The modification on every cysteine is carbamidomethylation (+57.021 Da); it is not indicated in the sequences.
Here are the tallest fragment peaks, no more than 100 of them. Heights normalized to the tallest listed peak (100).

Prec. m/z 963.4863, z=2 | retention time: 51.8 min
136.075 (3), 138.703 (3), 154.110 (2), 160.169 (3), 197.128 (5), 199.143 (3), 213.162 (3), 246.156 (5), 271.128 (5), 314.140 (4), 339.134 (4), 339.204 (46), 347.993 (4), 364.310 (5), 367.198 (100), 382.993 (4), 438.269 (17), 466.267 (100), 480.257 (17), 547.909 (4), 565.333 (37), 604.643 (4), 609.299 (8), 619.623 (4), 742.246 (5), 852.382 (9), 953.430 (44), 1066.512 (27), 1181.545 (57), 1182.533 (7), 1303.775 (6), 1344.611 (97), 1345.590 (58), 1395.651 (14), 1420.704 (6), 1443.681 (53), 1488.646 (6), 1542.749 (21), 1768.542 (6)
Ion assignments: {"466.267": "b5-NH3", "367.198": "b4-NH3", "1344.611": "y11", "1181.545": "y10", "1443.681": "y12", "953.430": "y8", "565.333": "b6-NH3", "1066.512": "y9", "1542.749": "y13", "480.257": "y4", "852.382": "y7", "609.299": "y5", "246.156": "y2", "213.162": "IV internal", "136.075": "Imm-Y", "199.143": "VV internal"}
Proposed sequence: QAAIVVYDITNEESFAR (99%)
Mods: none | Formula: C85H132N22O29 | Precursor error: +2.6 ppm | Protein match: Ras-related protein Rab-5A (RAB5A, P20339) | Protein positions: 94-110 | Taxon: Homo sapiens | Observed mass: 1924.958 Da | Residues the ladder does not order: Q1-I4, N11-E12, S14-F15, A16-R17

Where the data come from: organism=Homo sapiens. Sample conditions: run type: fraction series; strain: Hep3B; material: cells; health: hepatocellular carcinoma; method: Q Exactive, data-dependent LC-MS/MS; fraction: fraction 4. The experiment used HCD for fragmentation.